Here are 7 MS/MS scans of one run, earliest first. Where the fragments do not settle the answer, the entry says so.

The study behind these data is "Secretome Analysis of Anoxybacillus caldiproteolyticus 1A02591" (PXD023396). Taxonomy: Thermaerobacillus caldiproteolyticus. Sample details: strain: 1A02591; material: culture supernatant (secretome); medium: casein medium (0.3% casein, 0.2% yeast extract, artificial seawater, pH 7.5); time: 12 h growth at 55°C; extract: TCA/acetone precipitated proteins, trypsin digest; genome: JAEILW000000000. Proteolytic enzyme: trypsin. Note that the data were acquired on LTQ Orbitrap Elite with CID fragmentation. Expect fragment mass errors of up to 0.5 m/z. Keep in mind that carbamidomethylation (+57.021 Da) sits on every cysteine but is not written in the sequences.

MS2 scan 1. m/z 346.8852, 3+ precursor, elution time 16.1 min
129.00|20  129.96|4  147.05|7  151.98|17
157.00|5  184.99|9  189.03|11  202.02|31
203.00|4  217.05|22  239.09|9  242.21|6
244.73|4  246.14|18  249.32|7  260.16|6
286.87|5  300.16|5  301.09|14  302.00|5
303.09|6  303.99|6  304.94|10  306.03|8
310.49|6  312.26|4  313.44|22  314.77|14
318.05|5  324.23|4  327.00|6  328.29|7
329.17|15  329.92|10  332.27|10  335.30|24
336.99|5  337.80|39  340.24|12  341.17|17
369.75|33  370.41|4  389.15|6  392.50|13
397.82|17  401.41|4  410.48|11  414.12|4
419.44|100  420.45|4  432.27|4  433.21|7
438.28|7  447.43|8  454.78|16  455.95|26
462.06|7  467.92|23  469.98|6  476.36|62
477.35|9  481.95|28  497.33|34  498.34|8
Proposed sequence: SNVIKPRPK - 95%
Chemical formula: C46H83N15O12
Intensity explained: 39%
Residues whose order the peaks leave open: P6-P8
Fragment annotation: {"y1": 147.05, "b2-NH3": 184.99, "b2": 202.02, "b3": 301.09, "y5++": 313.44, "prec-H2O+++": 341.17, "y6++": 369.75, "b4": 414.12, "y7++": 419.44, "y8++": 476.36, "y4": 497.33, "y4 iso1": 498.34}

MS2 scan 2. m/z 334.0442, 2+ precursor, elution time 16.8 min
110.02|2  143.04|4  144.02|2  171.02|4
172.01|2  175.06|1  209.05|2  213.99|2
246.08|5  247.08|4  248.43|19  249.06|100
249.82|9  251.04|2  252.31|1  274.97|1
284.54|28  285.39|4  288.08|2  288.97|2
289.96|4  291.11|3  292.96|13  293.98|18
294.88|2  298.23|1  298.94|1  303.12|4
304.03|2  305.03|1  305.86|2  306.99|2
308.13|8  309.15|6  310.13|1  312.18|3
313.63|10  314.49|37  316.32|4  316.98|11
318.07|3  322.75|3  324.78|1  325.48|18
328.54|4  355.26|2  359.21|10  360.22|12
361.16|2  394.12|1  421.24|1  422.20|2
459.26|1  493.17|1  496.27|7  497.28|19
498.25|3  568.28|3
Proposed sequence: unassigned

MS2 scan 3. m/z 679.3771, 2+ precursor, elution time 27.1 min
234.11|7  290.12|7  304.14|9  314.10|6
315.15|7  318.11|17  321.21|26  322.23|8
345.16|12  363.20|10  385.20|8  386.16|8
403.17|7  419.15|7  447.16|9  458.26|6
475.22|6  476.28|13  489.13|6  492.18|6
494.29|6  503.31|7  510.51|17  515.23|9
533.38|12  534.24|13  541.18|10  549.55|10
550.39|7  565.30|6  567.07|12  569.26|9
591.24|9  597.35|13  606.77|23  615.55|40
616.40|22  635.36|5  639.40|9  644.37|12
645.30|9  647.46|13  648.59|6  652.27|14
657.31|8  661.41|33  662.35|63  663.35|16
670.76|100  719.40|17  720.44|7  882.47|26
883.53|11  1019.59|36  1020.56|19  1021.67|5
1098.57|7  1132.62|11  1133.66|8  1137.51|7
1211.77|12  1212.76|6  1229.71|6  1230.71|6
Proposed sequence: KPLHYGETATIK - 99%
Chemical formula: C62H100N16O18
Intensity explained: 54%
Residues whose order the peaks leave open: T8-T10, I11-K12
Fragment annotation: {"b3-H2O": 321.21, "b4-H2O": 458.26, "b4": 476.28, "y9++": 510.51, "y5": 533.38, "y10++": 567.07, "y11++": 615.55, "b5": 639.40, "y6-H2O": 644.37, "y6": 662.35, "y6 iso1": 663.35, "prec-H2O++": 670.76, "y7": 719.40, "y7 iso1": 720.44, "y8": 882.47, "y8 iso1": 883.53, "y9": 1019.59, "y9 iso1": 1020.56, "b10": 1098.57, "y10": 1132.62, "y10 iso1": 1133.66, "y11": 1229.71, "y11 iso1": 1230.71}

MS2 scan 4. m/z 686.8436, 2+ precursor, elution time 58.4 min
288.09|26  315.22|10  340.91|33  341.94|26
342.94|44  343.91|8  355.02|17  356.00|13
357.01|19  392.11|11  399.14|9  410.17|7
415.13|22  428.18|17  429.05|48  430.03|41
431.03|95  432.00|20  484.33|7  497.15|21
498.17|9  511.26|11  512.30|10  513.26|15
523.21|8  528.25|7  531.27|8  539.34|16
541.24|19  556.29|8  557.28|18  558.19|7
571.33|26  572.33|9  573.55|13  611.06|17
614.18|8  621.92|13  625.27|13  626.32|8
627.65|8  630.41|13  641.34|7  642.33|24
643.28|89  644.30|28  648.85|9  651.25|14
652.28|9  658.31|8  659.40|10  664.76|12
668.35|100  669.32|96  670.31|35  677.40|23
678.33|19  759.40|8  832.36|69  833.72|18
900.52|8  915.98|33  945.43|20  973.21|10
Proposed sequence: ADGAIIPEPTNM(ox)K - 50%
Fragment annotation: {"b4": 315.22, "b5-H2O": 410.17, "b5": 428.18, "b6-H2O": 523.21, "b6": 541.24, "y12++": 651.25, "y7": 832.36, "y8": 945.43}

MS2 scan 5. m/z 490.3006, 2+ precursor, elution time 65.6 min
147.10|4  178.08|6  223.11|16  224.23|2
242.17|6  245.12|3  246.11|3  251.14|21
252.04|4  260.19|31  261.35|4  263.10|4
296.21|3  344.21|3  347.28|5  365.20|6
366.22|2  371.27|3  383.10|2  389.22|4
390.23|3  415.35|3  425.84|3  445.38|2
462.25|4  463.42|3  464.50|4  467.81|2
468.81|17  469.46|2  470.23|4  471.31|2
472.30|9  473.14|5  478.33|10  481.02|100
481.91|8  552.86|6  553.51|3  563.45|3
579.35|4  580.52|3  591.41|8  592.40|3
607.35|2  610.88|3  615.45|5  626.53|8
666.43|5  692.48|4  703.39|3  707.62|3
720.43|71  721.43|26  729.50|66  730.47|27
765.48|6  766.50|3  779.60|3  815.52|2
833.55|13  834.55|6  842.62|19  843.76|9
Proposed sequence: HDLLQLIK - 40% / HLDLQLIK - 30%
Fragment annotation (top candidate): {"y1": 147.10, "y4++": 251.14, "y2": 260.19, "prec-H2O++": 481.02, "b5": 607.35, "b6-NH3": 703.39, "b6": 720.43, "b6 iso1": 721.43, "b7-H2O": 815.52, "b7": 833.55, "b7 iso1": 834.55, "y7": 842.62, "y7 iso1": 843.76}

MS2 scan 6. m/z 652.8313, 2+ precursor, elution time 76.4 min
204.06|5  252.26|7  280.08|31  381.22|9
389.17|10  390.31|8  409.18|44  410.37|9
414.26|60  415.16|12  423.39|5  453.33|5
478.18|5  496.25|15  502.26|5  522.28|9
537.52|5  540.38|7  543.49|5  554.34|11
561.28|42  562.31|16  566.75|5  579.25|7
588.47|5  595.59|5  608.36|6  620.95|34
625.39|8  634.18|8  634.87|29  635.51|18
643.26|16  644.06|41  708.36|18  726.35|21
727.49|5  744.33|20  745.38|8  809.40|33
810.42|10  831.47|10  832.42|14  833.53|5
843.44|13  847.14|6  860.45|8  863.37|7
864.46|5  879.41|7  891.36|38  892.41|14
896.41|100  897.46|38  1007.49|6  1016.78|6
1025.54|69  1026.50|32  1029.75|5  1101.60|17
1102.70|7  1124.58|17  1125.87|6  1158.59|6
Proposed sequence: none found

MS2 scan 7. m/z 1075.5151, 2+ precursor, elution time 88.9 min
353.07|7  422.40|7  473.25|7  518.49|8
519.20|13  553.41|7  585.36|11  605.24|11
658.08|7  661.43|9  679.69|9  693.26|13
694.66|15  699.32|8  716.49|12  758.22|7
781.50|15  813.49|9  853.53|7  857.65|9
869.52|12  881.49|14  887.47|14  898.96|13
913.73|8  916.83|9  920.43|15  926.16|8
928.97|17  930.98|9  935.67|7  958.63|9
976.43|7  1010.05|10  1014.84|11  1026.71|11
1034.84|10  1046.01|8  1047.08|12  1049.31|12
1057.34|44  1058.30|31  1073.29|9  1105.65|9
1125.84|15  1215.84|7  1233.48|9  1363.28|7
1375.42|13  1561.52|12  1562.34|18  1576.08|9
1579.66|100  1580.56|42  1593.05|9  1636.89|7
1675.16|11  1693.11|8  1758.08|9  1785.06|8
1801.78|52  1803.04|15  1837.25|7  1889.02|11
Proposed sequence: unidentified